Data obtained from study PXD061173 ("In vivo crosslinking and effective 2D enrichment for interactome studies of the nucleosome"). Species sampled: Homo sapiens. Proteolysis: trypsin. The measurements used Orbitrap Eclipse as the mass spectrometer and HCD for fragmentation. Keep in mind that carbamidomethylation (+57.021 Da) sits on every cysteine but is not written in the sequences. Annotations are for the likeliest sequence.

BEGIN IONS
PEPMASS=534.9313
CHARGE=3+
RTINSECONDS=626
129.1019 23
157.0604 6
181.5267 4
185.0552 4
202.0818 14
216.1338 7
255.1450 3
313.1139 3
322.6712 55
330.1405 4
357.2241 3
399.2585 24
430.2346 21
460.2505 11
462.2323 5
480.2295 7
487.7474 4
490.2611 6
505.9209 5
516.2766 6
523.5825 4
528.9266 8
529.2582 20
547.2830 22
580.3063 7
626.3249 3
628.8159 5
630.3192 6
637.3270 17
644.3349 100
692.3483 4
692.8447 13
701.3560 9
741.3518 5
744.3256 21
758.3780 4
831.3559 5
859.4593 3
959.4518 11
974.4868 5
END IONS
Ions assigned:
460.2505,y4
547.2830,y5
644.3349,y6
322.6712,y6^2
859.4593,y8
430.2346,y8^2
974.4868,y9
487.7474,y9^2
580.3063,y11^2
637.3270,y12^2
701.3560,y13^2
758.3780,y14^2
505.9209,y14^3
202.0818,b2
330.1405,b3
744.3256,b7
831.3559,b8
959.4518,b9
480.2295,b9^2
255.1450,y2-NH3
626.3249,y6-H2O
628.8159,y12-NH3^2
692.3483,y13-H2O^2
692.8447,y13-NH3^2
185.0552,b2-NH3
313.1139,b3-NH3
528.9266,precursor-H2O^3
529.2582,precursor-NH3^3
216.1338,SK internal
Top candidate: SNQNGKDSKPSSTPR
ID confidence: very high
Formula: C63H107N23O26
Precursor mass error: -2.3 ppm
Explained intensity: 81%
Backbone bonds with an ion: 10 of 14
Observed mass: 1601.772 Da